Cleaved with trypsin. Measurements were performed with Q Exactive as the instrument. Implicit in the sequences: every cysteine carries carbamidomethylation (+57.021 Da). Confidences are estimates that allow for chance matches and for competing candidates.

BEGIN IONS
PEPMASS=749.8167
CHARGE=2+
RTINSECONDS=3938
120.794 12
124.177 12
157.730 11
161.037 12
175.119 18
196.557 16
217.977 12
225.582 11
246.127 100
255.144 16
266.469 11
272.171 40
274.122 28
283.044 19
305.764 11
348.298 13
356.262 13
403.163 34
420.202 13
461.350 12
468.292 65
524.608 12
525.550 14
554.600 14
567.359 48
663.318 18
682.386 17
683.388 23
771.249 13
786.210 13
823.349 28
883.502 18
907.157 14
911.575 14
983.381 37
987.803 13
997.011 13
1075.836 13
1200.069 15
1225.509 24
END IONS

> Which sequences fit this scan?
* CIELCCGSVGGMR: 99%

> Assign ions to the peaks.
175.119 -> y1 | 420.202 -> y4 | 663.318 -> y7 | 823.349 -> y8 | 983.381 -> y9 | 1225.509 -> y11 | 274.122 -> b2 | 403.163 -> b3 | 246.127 -> a2

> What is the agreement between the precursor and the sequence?
Taking 749.8171 as the calculated m/z, the error equals -0.5 ppm.

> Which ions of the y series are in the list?
y1, y4, y7, y8, y9 and y11.

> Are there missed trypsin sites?
Missed cleavages: none.